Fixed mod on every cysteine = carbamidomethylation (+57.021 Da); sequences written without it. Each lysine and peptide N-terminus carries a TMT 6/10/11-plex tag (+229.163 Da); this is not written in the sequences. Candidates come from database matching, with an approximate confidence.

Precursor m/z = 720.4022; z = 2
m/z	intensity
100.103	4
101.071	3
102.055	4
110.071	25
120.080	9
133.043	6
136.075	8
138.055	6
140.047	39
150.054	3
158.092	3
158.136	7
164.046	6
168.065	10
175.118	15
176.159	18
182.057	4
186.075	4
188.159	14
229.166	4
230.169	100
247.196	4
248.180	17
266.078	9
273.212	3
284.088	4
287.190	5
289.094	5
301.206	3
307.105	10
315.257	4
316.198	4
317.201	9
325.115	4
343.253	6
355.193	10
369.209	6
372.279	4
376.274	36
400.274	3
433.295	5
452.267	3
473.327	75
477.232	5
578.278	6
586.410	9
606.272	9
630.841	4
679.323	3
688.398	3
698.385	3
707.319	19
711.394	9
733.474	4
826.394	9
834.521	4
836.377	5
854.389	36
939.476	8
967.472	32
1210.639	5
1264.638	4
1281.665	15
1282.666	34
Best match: SCETFLPK
Certainty: very high
Lower-ranked matches: -
PTMs: only the fixed ones
Elemental formula: C59[13C]8H108N12[15N]2O18S
Theoretical neutral mass: 1438.7896 Da
Matched intensity: 53%
Cleavages seen: 7 of 7
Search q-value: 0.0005
Protein match: Uncharacterized protein (NEMVEDRAFT_v1g203270, A7RWN6)
Position in protein: 142-149
Observed mass: 1438.790 Da
Peaks accounted for: y1 = 376.27 | y2 = 473.33 | y3 = 586.41 | y4 = 733.47 | y5 = 834.52 | b1 = 317.20 | b2 = 477.23 | b3 = 606.27 | b4 = 707.32 | b5 = 854.39 | b6 = 967.47 | b5-H2O = 836.38 | a3 = 578.28 | a4 = 679.32 | a5 = 826.39 | a6 = 939.48 | precursor-H2O^2+ = 711.39 | imm E = 102.06 | imm F = 120.08 | imm C(cam) = 133.04 | intact tag = 230.17

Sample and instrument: Source species: Nematostella vectensis. Cleavage enzyme: trypsin. Which instrument? Q Exactive.